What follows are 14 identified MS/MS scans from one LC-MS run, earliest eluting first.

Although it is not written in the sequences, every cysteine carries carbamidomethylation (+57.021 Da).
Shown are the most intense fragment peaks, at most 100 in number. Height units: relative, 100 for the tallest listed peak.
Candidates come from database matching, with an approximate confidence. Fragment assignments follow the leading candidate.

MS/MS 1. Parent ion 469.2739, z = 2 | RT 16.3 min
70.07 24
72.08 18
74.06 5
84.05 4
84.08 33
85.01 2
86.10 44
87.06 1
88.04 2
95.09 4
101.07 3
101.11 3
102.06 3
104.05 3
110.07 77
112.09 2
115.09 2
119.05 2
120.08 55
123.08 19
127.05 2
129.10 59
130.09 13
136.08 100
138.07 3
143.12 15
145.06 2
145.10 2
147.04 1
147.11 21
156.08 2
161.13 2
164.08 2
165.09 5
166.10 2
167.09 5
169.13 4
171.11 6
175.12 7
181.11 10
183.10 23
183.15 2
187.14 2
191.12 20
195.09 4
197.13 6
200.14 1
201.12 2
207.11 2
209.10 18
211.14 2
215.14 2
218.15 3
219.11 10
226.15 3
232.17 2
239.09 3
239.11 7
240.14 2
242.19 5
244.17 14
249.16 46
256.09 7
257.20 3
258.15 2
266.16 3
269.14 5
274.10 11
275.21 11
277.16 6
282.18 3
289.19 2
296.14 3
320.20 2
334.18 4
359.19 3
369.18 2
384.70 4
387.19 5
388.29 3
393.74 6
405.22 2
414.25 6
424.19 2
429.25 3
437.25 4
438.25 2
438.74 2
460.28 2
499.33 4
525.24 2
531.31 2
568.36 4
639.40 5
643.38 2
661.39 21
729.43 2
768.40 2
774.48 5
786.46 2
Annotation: 147.11 (y1); 275.21 (y2); 388.29 (y3); 661.39 (y6); 774.48 (y7); 277.16 (b2); 334.18 (b3); 129.10 (y1-H2O); 130.09 (y1-NH3); 257.20 (y2-H2O); 499.33 (y4-H2O); 643.38 (y6-H2O); 249.16 (a2); 240.14 (internal LGS-H2O); 256.09 (internal GSE-H2O); 258.15 (internal LGS); 274.10 (internal GSE); 387.19 (internal LGSE); 84.05 (imm. E-H2O); 84.08 (imm. K-NH3); 86.10 (imm. L/I); 101.11 (imm. K); 102.06 (imm. E); 136.08 (imm. Y)
Best candidate: YLGSEIKK [0.98]
Formula: C43H72N10O13 | Calculated monoisotopic mass: 936.5280 Da | Mass error: +5.6 ppm | Share of listed intensity explained: 46%

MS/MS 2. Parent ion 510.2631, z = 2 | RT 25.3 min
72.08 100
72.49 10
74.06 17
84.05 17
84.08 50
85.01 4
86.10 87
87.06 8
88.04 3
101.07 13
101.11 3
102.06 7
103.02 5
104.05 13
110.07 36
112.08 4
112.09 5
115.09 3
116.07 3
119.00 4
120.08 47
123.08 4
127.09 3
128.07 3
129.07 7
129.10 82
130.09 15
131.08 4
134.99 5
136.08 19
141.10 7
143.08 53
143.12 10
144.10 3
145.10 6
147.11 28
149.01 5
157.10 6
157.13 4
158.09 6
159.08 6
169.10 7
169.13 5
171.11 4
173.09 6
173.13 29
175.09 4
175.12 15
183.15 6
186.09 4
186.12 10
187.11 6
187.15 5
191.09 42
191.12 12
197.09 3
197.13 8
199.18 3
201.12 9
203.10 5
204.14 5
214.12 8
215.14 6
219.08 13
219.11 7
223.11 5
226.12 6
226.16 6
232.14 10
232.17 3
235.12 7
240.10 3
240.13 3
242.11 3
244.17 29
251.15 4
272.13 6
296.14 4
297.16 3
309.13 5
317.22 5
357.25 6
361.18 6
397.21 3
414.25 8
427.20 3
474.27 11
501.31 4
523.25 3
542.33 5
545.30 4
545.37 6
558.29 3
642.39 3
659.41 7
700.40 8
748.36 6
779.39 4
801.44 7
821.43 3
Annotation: 147.11 (y1); 244.17 (y2); 357.25 (y3); 542.33 (y5); 700.40 (y7); 801.44 (y8); 219.08 (b2); 129.10 (y1-H2O); 130.09 (y1-NH3); 226.16 (y2-H2O); 191.09 (a2); 74.06 (imm. T); 84.05 (imm. Q-NH3); 84.08 (imm. K-NH3); 86.10 (imm. L/I); 101.07 (imm. Q); 101.11 (imm. K); 104.05 (imm. M)
Best candidate: SMTGTGQLPK [0.99]
Formula: C42H74N12O15S | Calculated monoisotopic mass: 1018.5117 Da | Mass error: -0.1 ppm | Share of listed intensity explained: 39%

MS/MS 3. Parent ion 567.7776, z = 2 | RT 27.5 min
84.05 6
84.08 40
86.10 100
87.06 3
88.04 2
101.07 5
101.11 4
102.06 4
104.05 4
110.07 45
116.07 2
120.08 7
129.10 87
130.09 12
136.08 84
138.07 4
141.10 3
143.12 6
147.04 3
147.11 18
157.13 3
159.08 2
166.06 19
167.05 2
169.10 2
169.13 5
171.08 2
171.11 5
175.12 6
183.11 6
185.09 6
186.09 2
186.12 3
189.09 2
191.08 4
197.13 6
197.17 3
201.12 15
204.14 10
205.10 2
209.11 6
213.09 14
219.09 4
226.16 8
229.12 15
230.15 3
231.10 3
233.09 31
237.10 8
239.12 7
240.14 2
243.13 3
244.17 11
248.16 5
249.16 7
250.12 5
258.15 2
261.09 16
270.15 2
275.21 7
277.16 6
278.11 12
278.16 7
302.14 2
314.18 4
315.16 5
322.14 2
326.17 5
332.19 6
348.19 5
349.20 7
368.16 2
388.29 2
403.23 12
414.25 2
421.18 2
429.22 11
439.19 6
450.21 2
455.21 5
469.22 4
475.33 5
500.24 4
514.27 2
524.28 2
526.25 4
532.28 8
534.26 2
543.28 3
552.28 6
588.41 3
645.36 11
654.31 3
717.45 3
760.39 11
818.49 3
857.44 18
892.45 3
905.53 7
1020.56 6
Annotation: 147.11 (y1); 204.14 (y2); 332.19 (y3); 403.23 (y4); 532.28 (y5); 645.36 (y6); 760.39 (y7); 857.44 (y8); 429.22 (y8²⁺); 278.11 (b2); 129.10 (y1-H2O); 130.09 (y1-NH3); 186.12 (y2-H2O); 315.16 (y3-NH3); 514.27 (y5-H2O); 314.18 (y6-H2O²⁺); 261.09 (b2-NH3); 250.12 (a2); 326.17 (internal PDL); 455.21 (internal PDLE); 654.31 (internal PDLEAQ); 84.05 (imm. E-H2O); 84.08 (imm. K-NH3); 86.10 (imm. L/I); 87.06 (imm. N); 88.04 (imm. D); 101.07 (imm. Q); 101.11 (imm. K); 102.06 (imm. E); 136.08 (imm. Y)
Best candidate: YNPDLEAQGK [0.99]
Formula: C49H75N13O18 | Calculated monoisotopic mass: 1133.5353 Da | Mass error: +4.7 ppm | Share of listed intensity explained: 56% | Protein's organism: Kuenenia stuttgartiensis

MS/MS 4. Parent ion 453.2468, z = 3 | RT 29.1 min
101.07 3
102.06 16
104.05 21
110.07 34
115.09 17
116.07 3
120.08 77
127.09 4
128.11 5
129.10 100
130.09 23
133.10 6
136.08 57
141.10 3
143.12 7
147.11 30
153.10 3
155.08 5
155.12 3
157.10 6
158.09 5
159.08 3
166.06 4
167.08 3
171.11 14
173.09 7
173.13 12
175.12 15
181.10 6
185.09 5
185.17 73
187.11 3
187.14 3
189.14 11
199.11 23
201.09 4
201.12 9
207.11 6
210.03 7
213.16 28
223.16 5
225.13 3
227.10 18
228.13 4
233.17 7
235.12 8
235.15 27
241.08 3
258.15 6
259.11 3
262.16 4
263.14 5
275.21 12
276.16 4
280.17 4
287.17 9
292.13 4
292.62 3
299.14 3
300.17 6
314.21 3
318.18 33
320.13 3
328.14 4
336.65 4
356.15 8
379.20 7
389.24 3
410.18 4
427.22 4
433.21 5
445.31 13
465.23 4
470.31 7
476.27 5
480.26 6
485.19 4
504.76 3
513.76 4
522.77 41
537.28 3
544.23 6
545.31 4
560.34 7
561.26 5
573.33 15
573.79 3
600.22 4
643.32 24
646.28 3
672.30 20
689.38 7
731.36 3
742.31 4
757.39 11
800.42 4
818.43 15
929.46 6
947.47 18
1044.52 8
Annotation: 147.11 (y1); 275.21 (y2); 445.31 (y4); 223.16 (y4²⁺); 560.34 (y5); 689.38 (y6); 818.43 (y7); 947.47 (y8); 1044.52 (y9); 522.77 (y9²⁺); 213.16 (b2); 314.21 (b3); 129.10 (y1-H2O); 130.09 (y1-NH3); 800.42 (y7-H2O); 929.46 (y8-H2O); 465.23 (y8-H2O²⁺); 513.76 (y9-H2O²⁺); 185.17 (a2); 356.15 (internal PEE); 427.22 (internal VTPE); 485.19 (internal PEEE); 600.22 (internal PEEED); 102.06 (imm. E)
Best candidate: IVTPEEEDGLKK [0.99]
Formula: C59H100N14O22 | Calculated monoisotopic mass: 1356.7137 Da | Mass error: +3.6 ppm | Share of listed intensity explained: 38% | Protein's organism: Kuenenia stuttgartiensis

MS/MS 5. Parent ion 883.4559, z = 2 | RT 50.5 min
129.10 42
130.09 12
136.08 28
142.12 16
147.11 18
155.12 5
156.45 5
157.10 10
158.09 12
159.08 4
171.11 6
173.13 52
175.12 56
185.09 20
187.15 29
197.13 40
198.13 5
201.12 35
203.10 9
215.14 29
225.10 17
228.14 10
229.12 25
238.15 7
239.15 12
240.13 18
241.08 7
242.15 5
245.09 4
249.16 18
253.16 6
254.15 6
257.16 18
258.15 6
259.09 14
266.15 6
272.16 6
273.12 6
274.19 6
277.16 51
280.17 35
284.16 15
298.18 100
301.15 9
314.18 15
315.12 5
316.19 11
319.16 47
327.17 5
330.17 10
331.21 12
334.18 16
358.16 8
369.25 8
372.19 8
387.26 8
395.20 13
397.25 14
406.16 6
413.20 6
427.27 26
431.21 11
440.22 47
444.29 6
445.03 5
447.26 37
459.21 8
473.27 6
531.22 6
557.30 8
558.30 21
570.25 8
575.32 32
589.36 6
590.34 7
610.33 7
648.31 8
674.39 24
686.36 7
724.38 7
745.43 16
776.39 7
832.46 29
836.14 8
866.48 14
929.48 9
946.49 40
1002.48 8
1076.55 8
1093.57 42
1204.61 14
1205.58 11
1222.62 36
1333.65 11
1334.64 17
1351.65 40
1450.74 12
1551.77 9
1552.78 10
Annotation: 147.11 (y1); 319.16 (y3); 447.26 (y4); 575.32 (y5); 674.39 (y6); 745.43 (y7); 832.46 (y8); 946.49 (y9); 1093.57 (y10); 1222.62 (y11); 1351.65 (y12); 1450.74 (y13); 1551.77 (y14); 776.39 (y14²⁺); 215.14 (b2); 316.19 (b3); 724.38 (b13²⁺); 129.10 (y1-H2O); 130.09 (y1-NH3); 301.15 (y3-H2O); 557.30 (y5-H2O); 558.30 (y5-NH3); 929.48 (y9-NH3); 1076.55 (y10-NH3); 1204.61 (y11-H2O); 1205.58 (y11-NH3); 1333.65 (y12-H2O); 1334.64 (y12-NH3); 197.13 (b2-H2O); 298.18 (b3-H2O); 397.25 (b4-H2O); 187.15 (a2); 159.08 (internal SA); 171.11 (internal AV); 173.13 (internal TV-CO); 185.09 (internal TT-H2O); 201.12 (internal TV); 203.10 (internal TT); 228.14 (internal VQ); 229.12 (internal VE); 240.13 (internal SAV-H2O); 241.08 (internal EE-H2O); 257.16 (internal QK); 258.15 (internal SAV); 259.09 (internal EE); 273.12 (internal NSA); 314.18 (internal QKG); 330.17 (internal TVE); 358.16 (internal VEE); 372.19 (internal NSAV); 406.16 (internal EEF); 427.27 (internal AVQK); 431.21 (internal TTVE); 459.21 (internal TVEE); 198.13 (b2-H2O M+1); 1552.78 (y14 M+1)
Best candidate: ITTVEEFNSAVQKGDK [0.99]
Formula: C76H124N20O28 | Calculated monoisotopic mass: 1764.8894 Da | Mass error: +4.4 ppm | Share of listed intensity explained: 67% | Protein's organism: Kuenenia stuttgartiensis

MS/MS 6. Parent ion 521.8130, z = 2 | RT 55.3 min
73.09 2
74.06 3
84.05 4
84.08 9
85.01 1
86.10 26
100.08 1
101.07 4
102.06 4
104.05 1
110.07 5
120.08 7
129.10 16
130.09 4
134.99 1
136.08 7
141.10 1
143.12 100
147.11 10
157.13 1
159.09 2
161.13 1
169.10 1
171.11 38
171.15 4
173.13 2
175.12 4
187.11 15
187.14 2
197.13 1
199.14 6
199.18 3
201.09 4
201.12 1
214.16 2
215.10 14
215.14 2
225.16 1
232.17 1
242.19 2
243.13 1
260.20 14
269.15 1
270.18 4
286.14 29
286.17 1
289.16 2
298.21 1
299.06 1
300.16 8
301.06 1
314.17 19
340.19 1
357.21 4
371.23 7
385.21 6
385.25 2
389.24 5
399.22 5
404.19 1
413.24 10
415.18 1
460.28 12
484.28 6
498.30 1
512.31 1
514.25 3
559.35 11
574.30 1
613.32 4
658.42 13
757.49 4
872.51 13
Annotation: 147.11 (y1); 260.20 (y2); 389.24 (y3); 460.28 (y4); 559.35 (y5); 658.42 (y6); 757.49 (y7); 872.51 (y8); 171.11 (b2); 286.14 (b3); 385.21 (b4); 484.28 (b5); 129.10 (y1-H2O); 130.09 (y1-NH3); 242.19 (y2-H2O); 371.23 (y3-H2O); 143.12 (a2); 357.21 (a4); 171.15 (internal VV-CO); 187.11 (internal VD-CO); 199.14 (internal VV); 201.09 (internal AE); 215.10 (internal VD); 243.13 (internal EL); 270.18 (internal VVA); 298.21 (internal VVV); 300.16 (internal VAE); 314.17 (internal VDV); 399.22 (internal VVAE); 413.24 (internal VDVV); 84.05 (imm. E-H2O); 84.08 (imm. K-NH3); 86.10 (imm. L/I); 102.06 (imm. E)
Best candidate: AVDVVVAELK [0.99]
Formula: C47H83N11O15 | Calculated monoisotopic mass: 1041.6070 Da | Mass error: +4.3 ppm | Share of listed intensity explained: 84% | Protein's organism: Kuenenia stuttgartiensis

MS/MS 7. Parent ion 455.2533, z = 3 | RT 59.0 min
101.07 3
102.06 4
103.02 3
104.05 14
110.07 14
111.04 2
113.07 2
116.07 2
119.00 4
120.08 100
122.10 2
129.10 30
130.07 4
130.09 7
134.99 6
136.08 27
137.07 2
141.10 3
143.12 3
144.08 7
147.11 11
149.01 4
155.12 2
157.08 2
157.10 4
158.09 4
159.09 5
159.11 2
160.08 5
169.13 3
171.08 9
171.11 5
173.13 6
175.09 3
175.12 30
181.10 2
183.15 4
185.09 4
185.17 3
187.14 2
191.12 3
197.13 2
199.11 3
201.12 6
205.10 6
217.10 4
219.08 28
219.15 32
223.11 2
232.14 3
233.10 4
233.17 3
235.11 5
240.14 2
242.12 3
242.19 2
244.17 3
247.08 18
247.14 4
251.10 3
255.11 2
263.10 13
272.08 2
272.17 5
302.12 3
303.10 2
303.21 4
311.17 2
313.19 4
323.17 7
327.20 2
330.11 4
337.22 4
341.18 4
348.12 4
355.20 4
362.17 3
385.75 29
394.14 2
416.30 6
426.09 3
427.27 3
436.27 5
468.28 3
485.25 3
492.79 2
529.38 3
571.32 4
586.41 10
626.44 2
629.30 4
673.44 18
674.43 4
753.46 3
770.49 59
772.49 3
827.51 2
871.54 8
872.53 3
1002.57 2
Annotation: 175.12 (y1); 303.21 (y2); 416.30 (y3); 529.38 (y4); 586.41 (y5); 673.44 (y6); 337.22 (y6²⁺); 770.49 (y7); 385.75 (y7²⁺); 871.54 (y8); 436.27 (y8²⁺); 1002.57 (y9); 247.14 (b2); 362.17 (b3); 158.09 (y1-NH3); 753.46 (y7-NH3); 427.27 (y8-H2O²⁺); 492.79 (y9-H2O²⁺); 219.15 (a2); 143.12 (internal GI-CO); 157.10 (internal PS-CO); 171.11 (internal GI); 181.10 (internal TP-H2O); 185.09 (internal PS); 199.11 (internal TP); 205.10 (internal MT-CO); 219.08 (internal DM-CO); 233.10 (internal MT); 235.11 (internal FD-CO); 242.12 (internal PSG); 242.19 (internal IK); 247.08 (internal DM); 263.10 (internal FD); 330.11 (internal DMT-H2O); 348.12 (internal DMT); 355.20 (internal PSGI); 394.14 (internal FDM); 468.28 (internal PSGII); 104.05 (imm. M); 120.08 (imm. F)
Best candidate: VFDMTPSGIIKR [0.99]
Formula: C61H102N16O17S | Calculated monoisotopic mass: 1362.7330 Da | Mass error: +3.7 ppm | Share of listed intensity explained: 63%

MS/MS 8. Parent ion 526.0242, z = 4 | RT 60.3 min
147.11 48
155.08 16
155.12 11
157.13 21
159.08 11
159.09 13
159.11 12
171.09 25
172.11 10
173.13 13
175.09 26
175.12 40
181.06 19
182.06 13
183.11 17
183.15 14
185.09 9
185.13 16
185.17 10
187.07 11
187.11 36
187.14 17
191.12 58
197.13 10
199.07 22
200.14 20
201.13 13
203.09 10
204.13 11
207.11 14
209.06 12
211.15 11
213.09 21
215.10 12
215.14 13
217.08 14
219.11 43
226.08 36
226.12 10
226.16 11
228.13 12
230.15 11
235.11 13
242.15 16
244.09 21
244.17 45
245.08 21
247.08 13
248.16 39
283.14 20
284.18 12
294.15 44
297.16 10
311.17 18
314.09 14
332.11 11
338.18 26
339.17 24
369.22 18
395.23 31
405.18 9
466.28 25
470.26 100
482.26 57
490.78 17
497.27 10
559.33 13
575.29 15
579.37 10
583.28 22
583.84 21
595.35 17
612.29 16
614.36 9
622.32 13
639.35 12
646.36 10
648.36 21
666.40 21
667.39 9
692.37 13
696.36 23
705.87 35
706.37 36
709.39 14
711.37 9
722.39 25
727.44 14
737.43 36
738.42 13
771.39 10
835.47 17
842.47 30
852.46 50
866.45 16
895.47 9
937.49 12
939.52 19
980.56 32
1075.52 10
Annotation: 147.11 (y1); 248.16 (y2); 395.23 (y3); 482.26 (y4); 595.35 (y5); 709.39 (y6); 219.11 (b2); 405.18 (b4); 646.36 (b6); 230.15 (y2-H2O); 692.37 (y6-NH3); 191.12 (a2)
Best candidate: FAADKLKEM(ox)DAGVNLSFTK [0.99]
Formula: C93H149N23O30S | Calculated monoisotopic mass: 2100.0561 Da | Mass error: +5.5 ppm | Share of listed intensity explained: 17% | Protein's organism: Kuenenia stuttgartiensis
Likely also present: ENLQAMDESVKDASLKYR, 4+, precursor 525.02. Ions: 175.12 (y1); 244.09 (b2); 338.18 (y2); 466.28 (y3); 579.37 (y4); 666.40 (y5); 737.43 (y6); 852.46 (y7); 980.56 (y8)

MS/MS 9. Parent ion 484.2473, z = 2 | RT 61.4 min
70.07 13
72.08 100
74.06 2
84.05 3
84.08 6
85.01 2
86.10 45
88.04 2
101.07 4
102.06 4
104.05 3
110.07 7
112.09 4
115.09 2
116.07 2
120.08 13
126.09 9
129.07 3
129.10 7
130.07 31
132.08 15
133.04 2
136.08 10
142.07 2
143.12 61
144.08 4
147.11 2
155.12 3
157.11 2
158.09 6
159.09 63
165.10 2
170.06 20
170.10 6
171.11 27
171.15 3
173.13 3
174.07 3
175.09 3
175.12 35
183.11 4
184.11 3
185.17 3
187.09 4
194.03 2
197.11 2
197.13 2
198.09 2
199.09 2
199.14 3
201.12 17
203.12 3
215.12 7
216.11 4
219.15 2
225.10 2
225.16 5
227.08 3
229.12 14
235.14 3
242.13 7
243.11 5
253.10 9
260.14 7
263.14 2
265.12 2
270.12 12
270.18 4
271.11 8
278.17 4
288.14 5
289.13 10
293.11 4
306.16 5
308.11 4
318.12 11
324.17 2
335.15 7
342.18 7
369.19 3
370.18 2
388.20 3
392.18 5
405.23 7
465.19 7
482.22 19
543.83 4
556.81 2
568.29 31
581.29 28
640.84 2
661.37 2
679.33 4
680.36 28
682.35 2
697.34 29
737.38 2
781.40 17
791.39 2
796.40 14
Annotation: 175.12 (y1); 335.15 (y2); 482.22 (y3); 581.29 (y4); 680.36 (y5); 781.40 (y6); 288.14 (b2); 157.11 (y1-H2O); 158.09 (y1-NH3); 318.12 (y2-NH3); 465.19 (y3-NH3); 270.12 (b2-H2O); 369.19 (b3-H2O); 260.14 (a2); 72.08 (imm. V); 74.06 (imm. T); 112.09 (imm. R-NH3); 120.08 (imm. F); 133.04 (imm. C(cam)); 159.09 (imm. W)
Best candidate: WTVVFCR [0.99]
Formula: C45H66N12O10S | Calculated monoisotopic mass: 966.4746 Da | Mass error: +5.7 ppm | Share of listed intensity explained: 39% | Protein's organism: Kuenenia stuttgartiensis
Likely also present: GLVEYVMR, 2+, precursor 483.76. Ions: 171.11 (b2); 270.18 (b3); 306.16 (y2); 405.23 (y3); 568.29 (y4); 697.34 (y5); 796.40 (y6)

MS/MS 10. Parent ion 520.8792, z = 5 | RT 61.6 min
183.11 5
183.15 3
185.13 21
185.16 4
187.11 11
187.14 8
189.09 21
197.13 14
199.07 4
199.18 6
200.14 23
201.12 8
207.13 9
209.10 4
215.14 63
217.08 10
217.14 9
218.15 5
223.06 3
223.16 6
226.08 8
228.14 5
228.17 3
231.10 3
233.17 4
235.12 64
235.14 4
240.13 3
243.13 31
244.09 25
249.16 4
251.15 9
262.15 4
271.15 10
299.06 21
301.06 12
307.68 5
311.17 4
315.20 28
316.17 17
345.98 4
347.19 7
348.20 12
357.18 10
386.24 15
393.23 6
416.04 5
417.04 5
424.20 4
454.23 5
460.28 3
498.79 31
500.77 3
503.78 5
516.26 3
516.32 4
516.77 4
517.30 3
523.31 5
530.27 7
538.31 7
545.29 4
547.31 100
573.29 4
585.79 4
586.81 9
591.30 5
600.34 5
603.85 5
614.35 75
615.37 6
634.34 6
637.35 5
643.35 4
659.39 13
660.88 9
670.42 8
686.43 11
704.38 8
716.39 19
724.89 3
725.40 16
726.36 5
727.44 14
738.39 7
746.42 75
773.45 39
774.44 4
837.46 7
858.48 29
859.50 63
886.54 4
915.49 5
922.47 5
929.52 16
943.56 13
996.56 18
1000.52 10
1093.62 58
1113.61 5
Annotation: 218.15 (y2); 315.20 (y3); 386.24 (y4); 523.31 (y5); 262.15 (y5²⁺); 637.35 (y6); 738.39 (y7); 837.46 (y8); 1000.52 (y9); 500.77 (y9²⁺); 1113.61 (y10); 187.11 (b2); 200.14 (y2-H2O); 201.12 (y2-NH3)
Best candidate: VSEPVKTEFGYHLIYVTNHAPAK [0.90]
Formula: C121H182N30O34 | Calculated monoisotopic mass: 2599.3435 Da | Mass error: +6.2 ppm | Share of listed intensity explained: 10%
Likely also present: IENIPHISSGNLLR, 3+, precursor 521.63. Ions: 243.13 (b2); 357.18 (b3); 659.39 (y6); 704.38 (b6); 746.42 (y7); 859.50 (y8); 996.56 (y9); 1093.62 (y10)

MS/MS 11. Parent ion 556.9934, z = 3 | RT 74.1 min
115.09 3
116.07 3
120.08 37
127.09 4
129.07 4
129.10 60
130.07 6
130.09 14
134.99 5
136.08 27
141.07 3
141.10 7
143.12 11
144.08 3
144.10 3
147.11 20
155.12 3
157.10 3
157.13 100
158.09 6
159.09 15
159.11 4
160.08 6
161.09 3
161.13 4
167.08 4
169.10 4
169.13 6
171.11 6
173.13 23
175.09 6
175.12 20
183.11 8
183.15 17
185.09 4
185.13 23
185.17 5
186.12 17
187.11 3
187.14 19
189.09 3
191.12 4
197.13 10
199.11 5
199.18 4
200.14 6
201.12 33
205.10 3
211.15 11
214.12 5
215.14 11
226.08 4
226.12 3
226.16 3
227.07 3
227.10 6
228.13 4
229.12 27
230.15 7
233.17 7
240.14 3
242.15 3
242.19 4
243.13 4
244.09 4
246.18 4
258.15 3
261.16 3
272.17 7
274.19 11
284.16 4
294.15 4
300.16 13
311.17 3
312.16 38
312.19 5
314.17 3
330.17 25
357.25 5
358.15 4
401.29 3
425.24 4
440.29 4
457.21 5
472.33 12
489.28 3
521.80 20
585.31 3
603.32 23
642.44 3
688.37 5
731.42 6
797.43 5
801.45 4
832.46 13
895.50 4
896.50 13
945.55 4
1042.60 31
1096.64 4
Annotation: 147.11 (y1); 246.18 (y2); 603.32 (y5); 832.46 (y7); 945.55 (y8); 1042.60 (y9); 521.80 (y9²⁺); 185.13 (b2); 300.16 (b3); 129.10 (y1-H2O); 130.09 (y1-NH3); 585.31 (y5-H2O); 157.13 (a2); 312.16 (internal DLT-H2O); 312.19 (internal TIP); 330.17 (internal DLT); 358.15 (internal PEM); 440.29 (internal PITK); 457.21 (internal PEMV)
Best candidate: AIDLTIPITKPEMVK [0.99]
Formula: C76H133N17O22S | Calculated monoisotopic mass: 1667.9532 Da | Mass error: +3.1 ppm | Share of listed intensity explained: 41% | Protein's organism: Kuenenia stuttgartiensis

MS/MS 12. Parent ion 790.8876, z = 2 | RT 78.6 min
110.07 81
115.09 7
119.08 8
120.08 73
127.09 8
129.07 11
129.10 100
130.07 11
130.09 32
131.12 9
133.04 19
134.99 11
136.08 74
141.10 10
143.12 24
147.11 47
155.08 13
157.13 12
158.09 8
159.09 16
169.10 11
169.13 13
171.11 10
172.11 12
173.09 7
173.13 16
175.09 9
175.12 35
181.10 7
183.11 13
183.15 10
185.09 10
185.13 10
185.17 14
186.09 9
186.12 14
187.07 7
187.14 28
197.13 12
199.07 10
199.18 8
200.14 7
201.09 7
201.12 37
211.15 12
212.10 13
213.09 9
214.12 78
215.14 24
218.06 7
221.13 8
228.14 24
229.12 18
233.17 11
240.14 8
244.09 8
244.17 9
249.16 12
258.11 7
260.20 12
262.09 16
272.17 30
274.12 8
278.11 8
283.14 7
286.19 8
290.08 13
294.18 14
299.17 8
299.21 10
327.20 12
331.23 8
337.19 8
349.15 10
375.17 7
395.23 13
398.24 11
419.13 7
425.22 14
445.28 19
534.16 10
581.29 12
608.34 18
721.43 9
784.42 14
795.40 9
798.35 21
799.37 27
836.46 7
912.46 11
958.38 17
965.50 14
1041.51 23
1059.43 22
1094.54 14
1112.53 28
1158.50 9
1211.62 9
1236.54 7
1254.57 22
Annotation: 147.11 (y1); 260.20 (y2); 331.23 (y3); 445.28 (y4); 608.34 (y5); 721.43 (y6); 836.46 (y7); 965.50 (y8); 1094.54 (y9); 1254.57 (y10); 214.12 (b3); 327.20 (b4); 129.10 (y1-H2O); 130.09 (y1-NH3); 186.12 (a3); 299.21 (a4); 299.17 (internal NAI); 349.15 (internal YNA); 419.13 (internal CEE); 534.16 (internal CEED); 133.04 (imm. C(cam)); 136.08 (imm. Y)
Best candidate: GGVICEEDLYNAIK [0.99]
Formula: C68H109N17O24S | Calculated monoisotopic mass: 1579.7552 Da | Mass error: +3.4 ppm | Share of listed intensity explained: 32% | Protein's organism: Kuenenia stuttgartiensis

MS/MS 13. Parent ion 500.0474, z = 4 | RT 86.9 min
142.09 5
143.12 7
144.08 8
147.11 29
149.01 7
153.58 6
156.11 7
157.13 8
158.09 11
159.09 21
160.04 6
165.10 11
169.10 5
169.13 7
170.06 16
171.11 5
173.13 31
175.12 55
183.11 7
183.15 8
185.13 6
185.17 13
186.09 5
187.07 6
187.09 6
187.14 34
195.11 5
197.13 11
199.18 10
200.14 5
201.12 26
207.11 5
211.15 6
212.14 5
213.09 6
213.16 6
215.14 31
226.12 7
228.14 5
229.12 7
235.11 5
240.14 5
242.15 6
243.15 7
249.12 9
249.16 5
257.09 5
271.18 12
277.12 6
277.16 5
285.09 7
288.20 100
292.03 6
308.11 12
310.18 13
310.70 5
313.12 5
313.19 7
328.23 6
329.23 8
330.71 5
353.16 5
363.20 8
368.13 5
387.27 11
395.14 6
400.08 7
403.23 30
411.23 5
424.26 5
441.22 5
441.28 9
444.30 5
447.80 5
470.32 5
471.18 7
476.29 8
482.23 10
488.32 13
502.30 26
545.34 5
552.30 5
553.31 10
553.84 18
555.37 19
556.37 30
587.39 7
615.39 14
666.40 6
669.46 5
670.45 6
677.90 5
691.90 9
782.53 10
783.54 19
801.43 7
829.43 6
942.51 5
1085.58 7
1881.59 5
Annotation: 175.12 (y1); 288.20 (y2); 403.23 (y3); 502.30 (y4); 615.39 (y5); 200.14 (b2); 441.28 (b4); 447.80 (b8²⁺); 553.84 (b10²⁺); 691.90 (b12²⁺); 158.09 (y1-NH3); 271.18 (y2-NH3); 183.11 (b2-NH3); 212.14 (b4-H2O²⁺); 313.19 (internal AQL)
Best candidate: KAQLLALRPDFEIVDLR [0.99]
Formula: C91H153N25O25 | Calculated monoisotopic mass: 1996.1469 Da | Mass error: +6.8 ppm | Share of listed intensity explained: 29% | Protein's organism: Kuenenia stuttgartiensis

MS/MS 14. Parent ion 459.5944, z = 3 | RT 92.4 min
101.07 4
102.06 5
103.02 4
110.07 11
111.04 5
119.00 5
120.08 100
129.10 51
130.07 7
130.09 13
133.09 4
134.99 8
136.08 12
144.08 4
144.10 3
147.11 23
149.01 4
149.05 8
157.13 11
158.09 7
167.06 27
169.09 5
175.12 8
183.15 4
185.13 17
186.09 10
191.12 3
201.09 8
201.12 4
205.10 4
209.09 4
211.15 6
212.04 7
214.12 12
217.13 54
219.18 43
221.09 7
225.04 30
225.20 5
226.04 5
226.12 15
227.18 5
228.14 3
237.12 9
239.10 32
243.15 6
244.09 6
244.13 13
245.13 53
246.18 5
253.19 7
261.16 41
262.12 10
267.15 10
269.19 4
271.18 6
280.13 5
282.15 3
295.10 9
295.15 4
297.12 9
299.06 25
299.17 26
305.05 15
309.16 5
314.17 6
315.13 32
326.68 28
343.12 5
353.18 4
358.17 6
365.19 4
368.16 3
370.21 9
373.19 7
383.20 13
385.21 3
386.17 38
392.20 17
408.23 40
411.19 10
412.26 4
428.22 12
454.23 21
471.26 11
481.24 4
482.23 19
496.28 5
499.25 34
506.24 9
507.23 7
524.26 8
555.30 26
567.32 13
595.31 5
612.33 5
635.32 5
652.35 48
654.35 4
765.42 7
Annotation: 147.11 (y1); 261.16 (y2); 408.23 (y3); 555.30 (y4); 652.35 (y5); 326.68 (y5²⁺); 185.13 (b2); 314.17 (b3); 428.22 (b4); 499.25 (b5); 612.33 (b6); 129.10 (y1-H2O); 130.09 (y1-NH3); 243.15 (y2-H2O); 244.13 (y2-NH3); 635.32 (y5-NH3); 411.19 (b4-NH3); 481.24 (b5-H2O); 482.23 (b5-NH3); 595.31 (b6-NH3); 157.13 (a2); 471.26 (a5); 297.12 (internal AEN-H2O); 299.17 (internal NAL); 315.13 (internal AEN); 386.17 (internal AENA); 392.20 (internal PFF); 412.26 (internal NALL); 506.24 (internal PFFN); 102.06 (imm. E); 120.08 (imm. F)
Best candidate: IAENALLPFFNK [0.99]
Formula: C66H101N15O17 | Calculated monoisotopic mass: 1375.7500 Da | Mass error: +8.3 ppm | Share of listed intensity explained: 50% | Protein's organism: Kuenenia stuttgartiensis

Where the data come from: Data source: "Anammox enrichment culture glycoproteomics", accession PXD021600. Species in the dataset: Candidatus Kuenenia stuttgartensis and Candidatus Brocadia sapporoensis. Protein digestion was performed with trypsin. Recorded with HCD fragmentation (instrument: Q Exactive).